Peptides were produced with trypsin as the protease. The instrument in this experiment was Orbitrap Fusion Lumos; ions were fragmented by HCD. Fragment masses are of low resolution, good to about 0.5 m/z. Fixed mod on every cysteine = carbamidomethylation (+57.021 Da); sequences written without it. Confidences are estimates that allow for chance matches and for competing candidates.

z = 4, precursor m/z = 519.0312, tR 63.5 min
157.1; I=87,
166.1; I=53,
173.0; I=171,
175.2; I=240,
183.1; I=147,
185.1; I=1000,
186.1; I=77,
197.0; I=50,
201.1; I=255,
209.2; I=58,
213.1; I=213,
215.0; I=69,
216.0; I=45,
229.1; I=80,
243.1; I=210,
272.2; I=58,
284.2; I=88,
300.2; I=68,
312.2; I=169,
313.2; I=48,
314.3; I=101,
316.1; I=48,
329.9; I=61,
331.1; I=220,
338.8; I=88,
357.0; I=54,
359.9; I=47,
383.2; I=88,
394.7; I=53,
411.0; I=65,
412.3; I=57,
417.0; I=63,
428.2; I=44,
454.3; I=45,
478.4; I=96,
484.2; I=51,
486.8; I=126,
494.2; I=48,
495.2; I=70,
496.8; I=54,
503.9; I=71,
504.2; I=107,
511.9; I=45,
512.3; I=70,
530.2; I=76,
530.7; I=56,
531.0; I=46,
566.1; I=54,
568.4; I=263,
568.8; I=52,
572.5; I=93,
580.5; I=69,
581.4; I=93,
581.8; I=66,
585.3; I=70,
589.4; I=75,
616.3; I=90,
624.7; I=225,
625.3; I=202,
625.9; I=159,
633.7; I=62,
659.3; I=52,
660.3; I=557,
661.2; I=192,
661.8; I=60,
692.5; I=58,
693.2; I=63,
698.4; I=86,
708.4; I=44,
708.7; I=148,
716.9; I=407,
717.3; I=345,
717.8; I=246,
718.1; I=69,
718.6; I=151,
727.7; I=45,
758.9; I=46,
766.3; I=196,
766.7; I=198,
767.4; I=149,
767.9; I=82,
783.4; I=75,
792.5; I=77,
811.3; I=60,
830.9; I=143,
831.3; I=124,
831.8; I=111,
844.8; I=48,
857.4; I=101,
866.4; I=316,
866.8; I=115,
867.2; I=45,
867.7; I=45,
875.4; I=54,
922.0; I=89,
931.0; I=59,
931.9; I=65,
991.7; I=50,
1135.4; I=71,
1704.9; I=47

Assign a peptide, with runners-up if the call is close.
VLEAEVLALKMAEESERR
Match confidence: confident, 99%

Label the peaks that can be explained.
- y_1-H2O, 157.1
- y_2++, 166.1
- y_1, 175.2
- a_2, 185.1
- b_2, 213.1
- a_3 or y_2-NH3, 314.3
- y_2, 331.1
- y_5++, 338.8
- y_12+++, 478.4
- y_8++, 504.2
- y_4-NH3, 530.2
- y_9++, 568.4
- y_10++, 624.7
- y_5-NH3, 659.3
- y_11++, 660.3
- y_12++, 716.9
- y_13++, 766.7
- y_14++, 830.9
- y_15++, 866.4
- y_16-H2O++, 922.0
- y_16++, 931.0
- y_9, 1135.4

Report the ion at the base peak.
The ion at m/z 185.1 is a_2, corresponding to the first 2 residues (VL), charge 1+, minus CO.

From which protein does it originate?
Merlin (NF2, P35240), residues 430 to 447.

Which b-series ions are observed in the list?
b2.